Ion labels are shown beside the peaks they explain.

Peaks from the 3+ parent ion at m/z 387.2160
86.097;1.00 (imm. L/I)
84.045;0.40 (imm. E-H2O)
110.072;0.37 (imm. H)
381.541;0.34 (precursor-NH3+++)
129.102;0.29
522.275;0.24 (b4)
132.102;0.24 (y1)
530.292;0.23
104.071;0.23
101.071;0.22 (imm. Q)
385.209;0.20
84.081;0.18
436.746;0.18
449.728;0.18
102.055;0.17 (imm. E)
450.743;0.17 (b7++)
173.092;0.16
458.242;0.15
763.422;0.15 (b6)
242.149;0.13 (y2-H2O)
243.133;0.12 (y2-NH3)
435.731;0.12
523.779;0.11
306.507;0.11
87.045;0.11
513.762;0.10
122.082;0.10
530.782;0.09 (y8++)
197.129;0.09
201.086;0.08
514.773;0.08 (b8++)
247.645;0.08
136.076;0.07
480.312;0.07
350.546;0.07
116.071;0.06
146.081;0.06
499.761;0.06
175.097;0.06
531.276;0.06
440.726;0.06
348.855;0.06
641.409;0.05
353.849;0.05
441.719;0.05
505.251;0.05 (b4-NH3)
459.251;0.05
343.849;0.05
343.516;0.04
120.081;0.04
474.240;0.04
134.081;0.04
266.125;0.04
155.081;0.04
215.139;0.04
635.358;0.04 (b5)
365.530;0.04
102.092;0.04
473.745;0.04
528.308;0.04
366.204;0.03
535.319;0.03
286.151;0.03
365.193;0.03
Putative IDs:
1. VERHIQHQL: 99%
Modifications: none; Molecular formula: C50H82N18O14; Theoretical neutral mass: 1158.6258 Da; Error: +0.3 ppm; Backbone bonds with an ion: 6 of 8; Protein: KAT8 regulatory NSL complex subunit 1 (KANSL1, Q7Z3B3); Observed mass: 1158.626 Da; Stretches of unproven order: E2-H4

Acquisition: The sample analysed here came from Homo sapiens. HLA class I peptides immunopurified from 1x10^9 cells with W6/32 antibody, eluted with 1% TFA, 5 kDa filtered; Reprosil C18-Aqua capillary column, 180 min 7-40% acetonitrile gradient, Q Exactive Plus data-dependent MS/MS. Sample conditions: strain: HMy2.C1R transfected with HLA-B*40:02; material: B lymphoblastoid cells; extract: HLA class I-bound peptides (W6/32 immunoaffinity, acid elution). Was there a digestion step? No, the peptides were measured without protease treatment. The fragments were produced by HCD.